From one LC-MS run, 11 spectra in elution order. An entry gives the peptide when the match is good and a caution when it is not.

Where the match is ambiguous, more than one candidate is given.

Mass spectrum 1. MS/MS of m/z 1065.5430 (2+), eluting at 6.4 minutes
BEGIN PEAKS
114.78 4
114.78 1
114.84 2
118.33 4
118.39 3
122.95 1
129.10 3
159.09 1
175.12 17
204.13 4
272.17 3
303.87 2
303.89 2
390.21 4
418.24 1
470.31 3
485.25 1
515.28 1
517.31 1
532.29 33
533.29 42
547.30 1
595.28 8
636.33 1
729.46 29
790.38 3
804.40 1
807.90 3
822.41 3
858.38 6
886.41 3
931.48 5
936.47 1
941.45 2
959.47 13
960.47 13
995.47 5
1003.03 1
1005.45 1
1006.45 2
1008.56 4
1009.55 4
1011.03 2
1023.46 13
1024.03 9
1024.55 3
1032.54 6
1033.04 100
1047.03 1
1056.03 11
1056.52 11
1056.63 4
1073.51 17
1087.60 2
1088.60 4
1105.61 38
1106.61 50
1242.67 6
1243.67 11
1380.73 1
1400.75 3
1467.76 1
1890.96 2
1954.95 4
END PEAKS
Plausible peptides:
1) GSIKEM(ox)SHHPPGHTVVKDR as its M+2 isotope (highly likely, 90%)
Calculated mass: 2127.0644 Da
Peaks accounted for: 1033.04 (precursor-CH4SO++ M+1) | 1106.61 (y10 M+1) | 1105.61 (y10) | 175.12 (y1) | 1023.46 (b9) | 960.47 (b9-CH4SO M+1) | 959.47 (b9-CH4SO) | 1243.67 (y11 M+1) | 1056.52 (b10-CH4SO) | 1056.03 (precursor-NH3++) | 1242.67 (y11) | 1032.54 (precursor-CH4SO++) | 995.47 (a9) | 1009.55 (y9 M+1) | 1008.56 (y9) | 1088.60 (y10-H2O M+1) | 822.41 (b8-CH4SO) | 886.41 (b8) | 1087.60 (y10-H2O) | 1006.45 (b9-H2O M+1) | 517.31 (y4) | 1005.45 (b9-H2O) | 515.28 (b5) | 418.24 (y3)

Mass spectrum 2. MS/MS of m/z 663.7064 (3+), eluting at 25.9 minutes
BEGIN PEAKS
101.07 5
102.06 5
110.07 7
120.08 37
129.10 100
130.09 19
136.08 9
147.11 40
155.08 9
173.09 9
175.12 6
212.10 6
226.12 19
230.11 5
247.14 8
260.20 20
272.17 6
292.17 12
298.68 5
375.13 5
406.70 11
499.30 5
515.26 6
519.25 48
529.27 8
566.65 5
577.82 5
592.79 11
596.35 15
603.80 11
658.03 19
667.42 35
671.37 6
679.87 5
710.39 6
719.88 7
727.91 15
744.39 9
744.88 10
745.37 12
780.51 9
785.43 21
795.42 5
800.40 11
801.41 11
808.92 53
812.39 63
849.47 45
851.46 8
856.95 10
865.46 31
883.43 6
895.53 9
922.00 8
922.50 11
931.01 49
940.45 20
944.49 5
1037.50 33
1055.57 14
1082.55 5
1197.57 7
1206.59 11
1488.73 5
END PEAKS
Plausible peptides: no confident match

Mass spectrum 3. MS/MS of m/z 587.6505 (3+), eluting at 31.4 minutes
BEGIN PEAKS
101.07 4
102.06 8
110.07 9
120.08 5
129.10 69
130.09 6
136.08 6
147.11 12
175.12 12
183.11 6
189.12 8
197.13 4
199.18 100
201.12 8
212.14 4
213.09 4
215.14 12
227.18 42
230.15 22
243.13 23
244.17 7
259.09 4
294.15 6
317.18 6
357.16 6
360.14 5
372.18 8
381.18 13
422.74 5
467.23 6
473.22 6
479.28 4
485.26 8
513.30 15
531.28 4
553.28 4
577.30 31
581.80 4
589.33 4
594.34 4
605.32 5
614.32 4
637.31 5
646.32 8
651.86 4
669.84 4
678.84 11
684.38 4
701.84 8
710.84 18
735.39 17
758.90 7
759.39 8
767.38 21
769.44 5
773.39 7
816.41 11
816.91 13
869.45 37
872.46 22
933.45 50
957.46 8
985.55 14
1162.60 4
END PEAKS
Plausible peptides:
1) LIIEETKPC(cam)VPVSM(ox)K as its M+1 isotope (almost certain, 99%)
Calculated mass: 1758.9260 Da
Peaks accounted for: 199.18 (a2) | 129.10 (y1-H2O) | 933.45 (y8) | 227.18 (b2) | 869.45 (y8-CH4SO) | 577.30 (y5) | 243.13 (int(IE)) | 230.15 (y2-CH4SO) | 767.38 (y13++) | 710.84 (y12++) | 735.39 (y13-CH4SO++) | 513.30 (y5-CH4SO) | 381.18 (y3) | 147.11 (y1) | 215.14 (int(IE-CO)) | 678.84 (y12-CH4SO++) | 372.18 (int(IEE)) | 701.84 (y12-H2O++) | 646.32 (y11++) | 485.26 (int(IIEE)) | 102.06 (immonium E) | 317.18 (y3-CH4SO) | 130.09 (y1-NH3) | 357.16 (int(PC(cam)V)) | 467.23 (y8++) | 294.15 (y2) | 473.22 (int(IEET)) | 360.14 (int(EET)) | 637.31 (y11-H2O++) | 581.80 (y10++) | 259.09 (int(EE)) | 531.28 (y9++) | 614.32 (y11-CH4SO++) | 1162.60 (y10) | 553.28 (int(PC(cam)VPV)) | 197.13 (int(VP))

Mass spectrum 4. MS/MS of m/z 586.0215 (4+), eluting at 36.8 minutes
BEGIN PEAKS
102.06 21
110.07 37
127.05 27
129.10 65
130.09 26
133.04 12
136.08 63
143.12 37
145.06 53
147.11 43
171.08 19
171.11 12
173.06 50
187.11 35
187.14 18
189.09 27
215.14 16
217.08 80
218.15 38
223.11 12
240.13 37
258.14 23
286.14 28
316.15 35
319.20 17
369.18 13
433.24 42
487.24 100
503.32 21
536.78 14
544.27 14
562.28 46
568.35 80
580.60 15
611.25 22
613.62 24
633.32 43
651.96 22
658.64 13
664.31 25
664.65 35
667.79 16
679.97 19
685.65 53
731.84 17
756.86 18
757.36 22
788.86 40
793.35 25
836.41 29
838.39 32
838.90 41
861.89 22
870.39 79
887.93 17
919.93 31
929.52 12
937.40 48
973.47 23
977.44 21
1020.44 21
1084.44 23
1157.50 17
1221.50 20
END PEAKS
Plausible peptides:
1) DGLTDVYNKIHM(ox)GSC(cam)AENTAK as its M+1 isotope (almost certain, 98%)
Calculated mass: 2339.0522 Da
Peaks accounted for: 217.08 (int(TD)) | 870.39 (y15++) | 129.10 (y1-H2O) | 136.08 (immonium Y) | 145.06 (a2) | 685.65 (y18+++) | 173.06 (b2) | 937.40 (y9) | 562.28 (y5) | 633.32 (y6) | 147.11 (y1) | 433.24 (y4) | 838.90 (y15-CH4SO++ M+1) | 788.86 (y14++) | 218.15 (y2) | 110.07 (immonium H) | 143.12 (int(GL-CO)) | 316.15 (int(TDV)) | 838.39 (y15-CH4SO++) | 919.93 (y16++) | 286.14 (b3) | 189.09 (int(TD-CO)) | 130.09 (y1-NH3) | 793.35 (y7) | 613.62 (y16+++) | 258.14 (a3) | 1084.44 (y10) | 757.36 (y14-CH4SO++ M+1) | 861.89 (y15-NH3++) | 611.25 (y11++) | 651.96 (y17+++) | 102.06 (immonium E) | 1020.44 (y10-CH4SO) | 977.44 (y17++) | 1221.50 (y11) | 187.14 (int(LT-CO)) | 756.86 (y14-CH4SO++) | 887.93 (y16-CH4SO++) | 319.20 (y3) | 1157.50 (y11-CH4SO) | 731.84 (y13++) | 215.14 (int(LT)) | 667.79 (y12++) | 580.60 (y15+++) | 544.27 (y5-H2O) | 369.18 (b4-H2O) | 133.04 (immonium C(cam)) | 171.11 (int(GL))

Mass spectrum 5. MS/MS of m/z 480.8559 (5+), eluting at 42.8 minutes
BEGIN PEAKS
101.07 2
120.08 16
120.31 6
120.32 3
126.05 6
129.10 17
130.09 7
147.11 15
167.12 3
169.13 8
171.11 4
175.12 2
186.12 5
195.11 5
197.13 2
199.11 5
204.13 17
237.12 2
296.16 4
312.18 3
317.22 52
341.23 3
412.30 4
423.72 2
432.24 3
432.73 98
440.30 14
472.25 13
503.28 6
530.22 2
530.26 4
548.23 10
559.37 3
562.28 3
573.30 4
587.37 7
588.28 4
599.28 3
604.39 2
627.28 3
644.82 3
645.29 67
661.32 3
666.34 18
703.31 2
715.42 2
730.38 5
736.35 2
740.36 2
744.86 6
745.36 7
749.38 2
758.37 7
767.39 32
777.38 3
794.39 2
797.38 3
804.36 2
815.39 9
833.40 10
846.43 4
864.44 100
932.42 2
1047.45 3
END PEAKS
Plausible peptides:
1) RALVFQPVAELKDQTDFEHR as its M+1 isotope (highly likely, 90%)
Calculated mass: 2398.2393 Da
Peaks accounted for: 120.08 (immonium F) | 440.30 (b4) | 587.37 (b5) | 745.36 (y12++ M+1) | 744.86 (y12++) | 412.30 (a4) | 588.28 (y4) | 1047.45 (y8) | 341.23 (b3) | 559.37 (a5) | 312.18 (y2) | 644.82 (y10++) | 562.28 (y14+++) | 101.07 (immonium Q) | 794.39 (y13++) | 736.35 (y12-NH3++) | 175.12 (y1) | 804.36 (y6) | 715.42 (b6) | 932.42 (y7) | 703.31 (y5)

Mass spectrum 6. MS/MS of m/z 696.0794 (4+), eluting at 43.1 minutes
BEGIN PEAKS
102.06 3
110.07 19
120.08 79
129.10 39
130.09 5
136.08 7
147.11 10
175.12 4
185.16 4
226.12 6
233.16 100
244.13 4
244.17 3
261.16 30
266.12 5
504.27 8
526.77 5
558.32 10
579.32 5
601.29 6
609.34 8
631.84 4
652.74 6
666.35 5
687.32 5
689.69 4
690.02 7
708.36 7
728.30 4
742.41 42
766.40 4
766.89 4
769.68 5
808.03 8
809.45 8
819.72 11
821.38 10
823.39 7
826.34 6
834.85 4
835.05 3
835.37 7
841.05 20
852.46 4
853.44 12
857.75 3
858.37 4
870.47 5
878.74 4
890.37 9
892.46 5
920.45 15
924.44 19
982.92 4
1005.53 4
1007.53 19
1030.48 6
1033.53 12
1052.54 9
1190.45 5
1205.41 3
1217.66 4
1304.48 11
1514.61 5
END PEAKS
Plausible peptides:
1) FIVDGW(kyn)HEM(ox)DAENPLHQPSPSLNK (more likely than not, 80%)
Peaks accounted for: 233.16 (a2) | 120.08 (immonium F) | 742.41 (y7) | 129.10 (y1-H2O) | 261.16 (b2) | 841.05 (b22+++) | 110.07 (immonium H) | 1007.53 (y9) | 853.44 (y8-NH3) | 558.32 (y5) | 147.11 (y1) | 808.03 (y21+++) | 609.34 (y11++) | 504.27 (y9++) | 226.12 (int(QP)) | 1030.48 (y18++) | 266.12 (int(HQ)) | 687.32 (y18+++) | 666.35 (y12++) | 769.68 (y20+++) | 130.09 (y1-NH3) | 870.47 (y8) | 766.89 (y14++ M+1) | 766.40 (y14++) | 1217.66 (y11) | 878.74 (y23+++) | 244.13 (y2-NH3) | 102.06 (immonium E)

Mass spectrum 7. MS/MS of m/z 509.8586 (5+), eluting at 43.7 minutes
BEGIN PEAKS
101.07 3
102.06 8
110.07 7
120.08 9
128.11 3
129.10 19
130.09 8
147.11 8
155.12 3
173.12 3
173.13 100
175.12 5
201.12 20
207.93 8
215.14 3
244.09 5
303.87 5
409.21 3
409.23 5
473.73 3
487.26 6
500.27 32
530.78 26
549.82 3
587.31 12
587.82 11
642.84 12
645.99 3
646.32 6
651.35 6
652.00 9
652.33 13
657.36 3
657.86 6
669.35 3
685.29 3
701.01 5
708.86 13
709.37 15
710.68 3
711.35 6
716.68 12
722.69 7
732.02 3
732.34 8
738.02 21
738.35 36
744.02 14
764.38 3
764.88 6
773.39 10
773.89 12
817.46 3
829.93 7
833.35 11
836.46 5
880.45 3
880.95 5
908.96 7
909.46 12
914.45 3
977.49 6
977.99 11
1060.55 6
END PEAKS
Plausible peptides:
1) ISIEM(ox)HGTLEDQLSHLRQYEK as its M+2 isotope (almost certain, 98%)
Calculated mass: 2542.2486 Da
Peaks accounted for: 173.13 (a2) | 530.78 (y8++) | 201.12 (b2) | 129.10 (y1-H2O) | 709.37 (y11++ M+1) | 744.02 (y18+++) | 652.33 (y16+++ M+1) | 708.86 (y11++) | 773.89 (y12++ M+1) | 909.46 (y15++ M+1) | 642.84 (y10-NH3++) | 977.99 (y16++ M+1) | 773.39 (y12++) | 652.00 (y16+++) | 130.09 (y1-NH3) | 102.06 (immonium E) | 147.11 (y1) | 110.07 (immonium H) | 908.96 (y15++) | 829.93 (y13++) | 977.49 (y16++) | 651.35 (y10++) | 764.88 (y12-H2O++ M+1) | 487.26 (y7++) | 1060.55 (y8) | 701.01 (y17+++) | 244.09 (int(DQ)) | 880.95 (y14++ M+1) | 836.46 (y6) | 101.07 (immonium Q) | 764.38 (y12-H2O++) | 215.14 (int(TL)) | 880.45 (y14++)

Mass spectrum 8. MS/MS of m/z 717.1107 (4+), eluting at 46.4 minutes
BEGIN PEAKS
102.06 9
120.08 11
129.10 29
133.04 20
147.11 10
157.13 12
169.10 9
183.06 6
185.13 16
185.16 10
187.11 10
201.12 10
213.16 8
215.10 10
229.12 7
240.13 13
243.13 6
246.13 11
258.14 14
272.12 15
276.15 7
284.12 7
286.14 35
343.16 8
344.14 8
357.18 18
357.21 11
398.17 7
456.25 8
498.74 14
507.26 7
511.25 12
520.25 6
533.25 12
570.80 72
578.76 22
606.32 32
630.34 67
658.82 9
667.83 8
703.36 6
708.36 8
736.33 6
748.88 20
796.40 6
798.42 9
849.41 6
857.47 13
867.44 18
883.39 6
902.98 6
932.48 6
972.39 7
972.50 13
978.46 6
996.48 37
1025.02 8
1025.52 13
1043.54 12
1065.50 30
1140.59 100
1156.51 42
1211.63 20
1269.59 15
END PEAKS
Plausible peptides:
1) LALVHDM(ox)AEC(cam)IVGDIAPADNIPKEEK as its M+1 isotope (highly likely, 95%)
Calculated mass: 2863.4096 Da
Peaks accounted for: 1140.59 (y10) | 570.80 (y10++) | 630.34 (y5) | 1156.51 (b10) | 996.48 (b9) | 286.14 (int(GDI)) | 606.32 (y11++) | 129.10 (y1-H2O) | 578.76 (b10++) | 1211.63 (y11) | 748.88 (y14++) | 133.04 (immonium C(cam)) | 867.44 (b8) | 357.18 (int(GDIA)) | 185.13 (b2) | 272.12 (int(VGD)) | 1269.59 (b11) | 498.74 (b9++) | 258.14 (y2-H2O) | 240.13 (int(APA)) | 857.47 (y7) | 972.50 (y8) | 1025.52 (y9-H2O) | 1043.54 (y9) | 511.25 (int(PADNI)) | 157.13 (a2) | 201.12 (int(DI-CO)) | 185.16 (int(LV-CO)) | 147.11 (y1) | 169.10 (int(AP)) | 102.06 (immonium E) | 798.42 (y15++) | 343.16 (int(DNI)) | 213.16 (int(LV)) | 398.17 (int(PADN)) | 276.15 (y2) | 229.12 (int(DI)) | 284.12 (int(PAD)) | 796.40 (b7) | 932.48 (b9-CH4SO)

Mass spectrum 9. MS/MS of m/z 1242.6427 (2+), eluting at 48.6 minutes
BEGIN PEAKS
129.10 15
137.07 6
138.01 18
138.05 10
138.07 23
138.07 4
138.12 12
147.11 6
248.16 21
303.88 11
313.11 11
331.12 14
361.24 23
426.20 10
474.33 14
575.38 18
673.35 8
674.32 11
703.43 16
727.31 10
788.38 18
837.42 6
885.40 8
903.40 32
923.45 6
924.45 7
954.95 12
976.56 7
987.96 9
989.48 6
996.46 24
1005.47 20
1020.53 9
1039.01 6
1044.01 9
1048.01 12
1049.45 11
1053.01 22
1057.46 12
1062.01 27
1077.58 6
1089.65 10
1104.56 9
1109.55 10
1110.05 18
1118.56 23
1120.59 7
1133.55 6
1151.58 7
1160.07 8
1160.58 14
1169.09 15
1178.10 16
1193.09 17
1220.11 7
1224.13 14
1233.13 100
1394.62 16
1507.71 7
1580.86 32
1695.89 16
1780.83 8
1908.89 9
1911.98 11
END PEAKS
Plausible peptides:
1) ENSLKTDDYGRDLSSVQTLLTK as its M+1 isotope (almost certain, 99%)
Calculated mass: 2482.2551 Da
Peaks accounted for: 1233.13 (precursor-H2O++) | 1580.86 (y14) | 903.40 (b8) | 1062.01 (b19++) | 996.46 (b18-H2O++) | 1118.56 (b20++) | 361.24 (y3) | 1053.01 (b19-H2O++) | 248.16 (y2) | 1005.47 (b18++) | 575.38 (y5) | 1110.05 (b20-NH3++) | 788.38 (b7) | 1695.89 (y15) | 1394.62 (b12) | 703.43 (y6) | 1169.09 (b21++) | 129.10 (y1-H2O) | 1160.58 (b21-H2O++ M+1) | 474.33 (y4) | 331.12 (b3) | 954.95 (b17++) | 1911.98 (y17) | 313.11 (b3-H2O) | 426.20 (b4-H2O) | 1089.65 (y10) | 1109.55 (b20-H2O++) | 1908.89 (b17) | 1020.53 (y18++) | 673.35 (b6) | 1780.83 (b16) | 885.40 (b8-H2O) | 1160.07 (b21-H2O++) | 1507.71 (b13) | 1120.59 (y20++) | 976.56 (y9) | 147.11 (y1)

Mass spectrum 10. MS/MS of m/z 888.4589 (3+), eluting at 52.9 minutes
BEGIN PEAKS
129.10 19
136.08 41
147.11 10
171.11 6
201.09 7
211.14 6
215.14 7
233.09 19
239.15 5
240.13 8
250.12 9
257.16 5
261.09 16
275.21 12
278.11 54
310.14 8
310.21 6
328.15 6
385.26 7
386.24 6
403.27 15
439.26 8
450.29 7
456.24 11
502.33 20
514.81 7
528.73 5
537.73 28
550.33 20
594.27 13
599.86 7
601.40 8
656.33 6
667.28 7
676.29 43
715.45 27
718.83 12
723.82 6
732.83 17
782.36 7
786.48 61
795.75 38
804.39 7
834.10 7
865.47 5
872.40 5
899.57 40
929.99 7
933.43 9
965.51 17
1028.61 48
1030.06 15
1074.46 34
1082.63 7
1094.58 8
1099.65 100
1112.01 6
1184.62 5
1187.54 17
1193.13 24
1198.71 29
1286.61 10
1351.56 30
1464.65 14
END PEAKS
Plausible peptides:
1) YNPTEKAESESDLVAEIANVVQKK as its M+1 isotope (almost certain, 99%)
Calculated mass: 2661.3497 Da
Peaks accounted for: 1099.65 (y10) | 786.48 (y7) | 278.11 (b2) | 1028.61 (y9) | 676.29 (b12++) | 136.08 (immonium Y) | 899.57 (y8) | 795.75 (y22+++) | 1351.56 (b12) | 1198.71 (y11) | 715.45 (y6) | 1193.13 (y22++) | 502.33 (y4) | 550.33 (y10++) | 129.10 (y1-H2O) | 732.83 (b13++) | 965.51 (y18++) | 261.09 (b2-NH3) | 403.27 (y3) | 1464.65 (b13) | 275.21 (y2) | 456.24 (int(PTEK)) | 147.11 (y1) | 933.43 (b8) | 250.12 (a2) | 601.40 (y5) | 310.14 (int(PTE-H2O)) | 782.36 (b14++) | 599.86 (y11++) | 201.09 (int(AE)) | 1082.63 (y10-NH3) | 450.29 (y8++) | 514.81 (y9++) | 804.39 (b7) | 667.28 (b12-H2O++) | 929.99 (y17++) | 385.26 (y3-H2O) | 171.11 (int(VA)) | 328.15 (int(PTE)) | 723.82 (b13-H2O++) | 656.33 (int(PTEKAE)) | 386.24 (y3-NH3) | 1184.62 (y22-NH3++) | 865.47 (y16++) | 257.16 (int(QK))

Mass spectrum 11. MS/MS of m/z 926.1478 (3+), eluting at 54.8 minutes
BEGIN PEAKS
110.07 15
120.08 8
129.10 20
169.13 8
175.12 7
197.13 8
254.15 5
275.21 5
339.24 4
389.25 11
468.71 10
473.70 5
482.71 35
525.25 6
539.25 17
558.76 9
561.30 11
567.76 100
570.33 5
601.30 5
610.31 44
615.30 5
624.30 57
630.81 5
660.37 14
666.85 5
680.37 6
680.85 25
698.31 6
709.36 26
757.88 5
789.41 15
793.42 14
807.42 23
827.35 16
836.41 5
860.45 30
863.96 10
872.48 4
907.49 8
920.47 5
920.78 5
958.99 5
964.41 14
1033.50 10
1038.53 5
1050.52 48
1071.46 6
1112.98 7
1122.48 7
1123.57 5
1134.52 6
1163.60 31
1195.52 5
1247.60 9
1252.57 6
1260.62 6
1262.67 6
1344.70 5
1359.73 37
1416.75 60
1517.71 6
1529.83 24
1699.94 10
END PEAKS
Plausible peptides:
1) ERGPEEEHLGILGPVIW(kyn)AEVGDTIR (highly likely, 90%)
Calculated mass: 2775.4192 Da
Peaks accounted for: 567.76 (b10++) | 1416.75 (y13) | 624.30 (b11++) | 1050.52 (y9) | 1359.73 (y12) | 482.71 (b8++) | 1163.60 (y10) | 860.45 (y8) | 709.36 (b13++) | 680.85 (b12++) | 1529.83 (y14) | 807.42 (b15++) | 539.25 (b9++) | 827.35 (b7) | 789.41 (y7) | 110.07 (immonium H) | 964.41 (b8) | 660.37 (y6) | 561.30 (y5) | 389.25 (y3) | 863.96 (b16++) | 1033.50 (y9-NH3) | 1699.94 (y16) | 1247.60 (b11) | 558.76 (b10-H2O++) | 169.13 (int(PV-CO)) | 197.13 (int(PV)) | 175.12 (y1) | 1262.67 (y11) | 680.37 (y12++) | 1134.52 (b10) | 698.31 (b6) | 757.88 (b14++) | 615.30 (b11-H2O++) | 254.15 (int(GPV)) | 958.99 (b17++) | 920.47 (precursor-NH3+++) | 473.70 (b8-H2O++)

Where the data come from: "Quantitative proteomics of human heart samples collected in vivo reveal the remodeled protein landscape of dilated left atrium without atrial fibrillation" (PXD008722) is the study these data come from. Derived from Homo sapiens. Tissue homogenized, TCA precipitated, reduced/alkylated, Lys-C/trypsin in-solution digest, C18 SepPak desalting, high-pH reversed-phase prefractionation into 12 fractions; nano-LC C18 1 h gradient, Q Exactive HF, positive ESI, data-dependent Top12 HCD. Sample details: material: right atrium biopsy; clinical group: mitral valve regurgitation; fraction: 8. Peptides were generated by digestion with trypsin. The peptide ions were fragmented by HCD.